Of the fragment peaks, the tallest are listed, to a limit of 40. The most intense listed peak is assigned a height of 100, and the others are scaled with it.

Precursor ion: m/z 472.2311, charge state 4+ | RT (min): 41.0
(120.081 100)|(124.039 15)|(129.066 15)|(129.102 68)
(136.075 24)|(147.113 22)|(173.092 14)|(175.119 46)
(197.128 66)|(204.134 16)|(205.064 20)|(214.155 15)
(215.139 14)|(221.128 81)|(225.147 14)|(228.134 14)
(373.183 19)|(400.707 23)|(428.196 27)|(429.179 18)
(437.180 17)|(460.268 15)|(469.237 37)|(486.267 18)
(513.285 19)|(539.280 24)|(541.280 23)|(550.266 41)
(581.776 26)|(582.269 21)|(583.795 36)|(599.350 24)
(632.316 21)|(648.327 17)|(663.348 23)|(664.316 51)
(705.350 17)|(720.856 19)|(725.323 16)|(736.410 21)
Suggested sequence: QIGM[Oxidation]IFQDHHLLM[Oxidation]DR
Confidence: 99%
Mods: oxidation on M4 and oxidation on M13
Elemental formula: C81H128N24O24S2
Bonds covered: 8 of 14
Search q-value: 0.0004
Protein match: Cell division ATP-binding protein FtsE (ftsE, P0A9R9)
Residues: 80-94
Residues whose order the peaks leave open: Q1-M4, F6-D8, M13-D14
Ion assignments: 120.081 F immonium | 175.119 y1 | 205.064 int GM[Oxidation] | 214.155 a2 | 373.183 y3-CH4SO | 400.707 y6^2 | 428.196 b4-H2O | 429.179 b4-NH3 | 437.180 y3 | 469.237 y7^2 | 486.267 y4-CH4SO | 541.280 b5-H2O | 550.266 y4 | 581.776 y9-H2O^2 | 582.269 y9-NH3^2 | 599.350 y5-CH4SO | 632.316 y10-CH4SO^2 | 663.348 y5 | 664.316 y10^2 | 720.856 y11^2 | 736.410 y6-CH4SO

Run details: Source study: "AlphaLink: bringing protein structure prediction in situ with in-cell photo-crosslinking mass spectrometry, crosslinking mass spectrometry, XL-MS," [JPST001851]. Derived from Escherichia coli. Sample details: run type: fraction series; strain: K12; material: cells; treatment: photo-leucine labelling and in-cell UV crosslinking; dose: 0.75 mM photo-leucine; time: 22 h growth; medium: M9 minimal medium with 0.2% glucose; extract: membrane fraction, crosslinked peptides enriched by SCX and SEC; fraction: SCX20_SEC10. The peptides come from proteins digested with trypsin. The data come from Orbitrap Fusion Lumos.